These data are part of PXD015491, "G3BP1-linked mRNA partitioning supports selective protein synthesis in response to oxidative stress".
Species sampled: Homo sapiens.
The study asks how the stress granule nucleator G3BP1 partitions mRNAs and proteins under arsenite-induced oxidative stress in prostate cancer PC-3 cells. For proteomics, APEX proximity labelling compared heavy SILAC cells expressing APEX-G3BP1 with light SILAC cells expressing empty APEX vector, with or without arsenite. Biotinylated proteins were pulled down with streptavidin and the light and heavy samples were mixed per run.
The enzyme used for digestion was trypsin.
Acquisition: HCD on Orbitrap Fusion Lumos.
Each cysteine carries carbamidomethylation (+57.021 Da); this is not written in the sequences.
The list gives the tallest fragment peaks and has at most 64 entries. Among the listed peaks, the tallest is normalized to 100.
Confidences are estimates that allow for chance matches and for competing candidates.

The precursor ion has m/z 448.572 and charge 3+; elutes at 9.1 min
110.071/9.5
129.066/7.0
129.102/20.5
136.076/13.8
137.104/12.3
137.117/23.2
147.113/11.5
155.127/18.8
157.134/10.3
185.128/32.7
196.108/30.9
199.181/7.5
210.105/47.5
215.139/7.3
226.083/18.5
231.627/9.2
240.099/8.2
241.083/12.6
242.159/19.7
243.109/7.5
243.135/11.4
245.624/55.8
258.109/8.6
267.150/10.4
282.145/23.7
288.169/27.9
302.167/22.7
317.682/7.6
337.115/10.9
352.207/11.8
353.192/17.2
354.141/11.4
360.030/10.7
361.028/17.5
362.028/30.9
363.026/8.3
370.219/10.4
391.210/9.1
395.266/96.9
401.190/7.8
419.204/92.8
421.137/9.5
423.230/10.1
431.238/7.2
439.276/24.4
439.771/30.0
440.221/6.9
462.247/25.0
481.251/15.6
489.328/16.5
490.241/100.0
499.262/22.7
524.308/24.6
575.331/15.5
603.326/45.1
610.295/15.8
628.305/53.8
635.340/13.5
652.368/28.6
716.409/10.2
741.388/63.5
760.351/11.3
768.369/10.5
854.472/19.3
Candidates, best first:
  R[Label:13C(6)15N(4)]DHALLEEQSK[Label:13C(6)15N(2)] | 0.99
Formula: C43[13C]12H92N12[15N]6O20 | Calculated monoisotopic mass: 1342.6960 Da | Intensity explained: 60% | Bonds covered: 9 of 10 | Order taken from the database: R1-D2
Peak identities:
110.071/9.5 imm. H
129.066/7.0 n/a
129.102/20.5 n/a
136.076/13.8 n/a
137.104/12.3 n/a
137.117/23.2 y1-H2O
147.113/11.5 n/a
155.127/18.8 y1
157.134/10.3 int. AL-CO
185.128/32.7 int. AL
196.108/30.9 n/a
199.181/7.5 n/a
210.105/47.5 b3(2+)
215.139/7.3 int. LE-CO
226.083/18.5 n/a
231.627/9.2 n/a
240.099/8.2 int. EQ-H2O
241.083/12.6 n/a
242.159/19.7 y2
243.109/7.5 n/a
243.135/11.4 int. LE
245.624/55.8 b4(2+)
258.109/8.6 int. EQ
267.150/10.4 n/a
282.145/23.7 b2
288.169/27.9 n/a
302.167/22.7 b5(2+)
317.682/7.6 n/a
337.115/10.9 n/a
352.207/11.8 y3-H2O
353.192/17.2 y3-NH3
354.141/11.4 n/a
360.030/10.7 n/a
361.028/17.5 n/a
362.028/30.9 n/a
363.026/8.3 n/a
370.219/10.4 y3
391.210/9.1 a3
395.266/96.9 n/a
401.190/7.8 b3-H2O
419.204/92.8 b3
421.137/9.5 n/a
423.230/10.1 b7(2+)
431.238/7.2 n/a
439.276/24.4 n/a
439.771/30.0 n/a
440.221/6.9 n/a
462.247/25.0 a4
481.251/15.6 y4-H2O
489.328/16.5 n/a
490.241/100.0 b4
499.262/22.7 y4
524.308/24.6 n/a
575.331/15.5 a5
603.326/45.1 b5
610.295/15.8 y5-H2O
628.305/53.8 y5
635.340/13.5 n/a
652.368/28.6 n/a
716.409/10.2 b6
741.388/63.5 y6
760.351/11.3 n/a
768.369/10.5 n/a
854.472/19.3 y7